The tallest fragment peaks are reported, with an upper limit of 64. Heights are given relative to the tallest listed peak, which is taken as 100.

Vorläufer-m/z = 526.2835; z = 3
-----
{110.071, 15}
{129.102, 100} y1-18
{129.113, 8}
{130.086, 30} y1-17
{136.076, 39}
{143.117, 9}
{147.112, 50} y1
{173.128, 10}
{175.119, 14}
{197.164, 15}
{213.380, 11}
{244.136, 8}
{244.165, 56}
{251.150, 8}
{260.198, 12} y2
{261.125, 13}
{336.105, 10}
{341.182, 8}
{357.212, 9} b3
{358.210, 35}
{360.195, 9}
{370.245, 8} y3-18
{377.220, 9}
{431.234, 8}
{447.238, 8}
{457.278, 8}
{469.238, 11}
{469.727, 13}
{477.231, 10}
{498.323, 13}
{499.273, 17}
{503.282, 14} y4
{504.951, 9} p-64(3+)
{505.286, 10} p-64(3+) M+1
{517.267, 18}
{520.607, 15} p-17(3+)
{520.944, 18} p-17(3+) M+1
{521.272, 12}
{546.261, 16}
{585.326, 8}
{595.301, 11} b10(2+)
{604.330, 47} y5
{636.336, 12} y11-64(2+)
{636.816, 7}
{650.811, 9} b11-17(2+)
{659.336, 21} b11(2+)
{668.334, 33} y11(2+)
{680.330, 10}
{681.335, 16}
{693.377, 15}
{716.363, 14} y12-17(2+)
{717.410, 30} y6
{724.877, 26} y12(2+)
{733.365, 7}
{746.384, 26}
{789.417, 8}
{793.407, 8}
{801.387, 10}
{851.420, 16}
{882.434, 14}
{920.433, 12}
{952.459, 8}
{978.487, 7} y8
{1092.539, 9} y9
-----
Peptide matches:
  KLDKNNM(+15.99)LTDQIK 0.99
Elemental formula: C66H117N19O23S
Theoretical neutral mass: 1575.8290 Da
Precursor mass error: -0.2 ppm
Bond coverage: 11 of 12
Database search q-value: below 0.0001
From protein: DUF2892 domain-containing protein (SAMN05192540_3445, A0A1H4TE57)
Position in protein: 150-162

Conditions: The sample originates from Maribacter sp. MAR_2009_72. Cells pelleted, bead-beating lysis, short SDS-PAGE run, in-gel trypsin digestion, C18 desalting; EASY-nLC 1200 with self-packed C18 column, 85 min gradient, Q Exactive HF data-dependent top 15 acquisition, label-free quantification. Sample details: strain: MAR_2009_72 (DSM 29384); material: cells; medium: HaHa_100V with 0.3 g/L casamino acids; treatment: galactose; dose: 2 g/L; time: harvest at OD600 0.25. Digestion of the proteins employed trypsin. MS2 spectra: HCD, acquired on Q Exactive HF.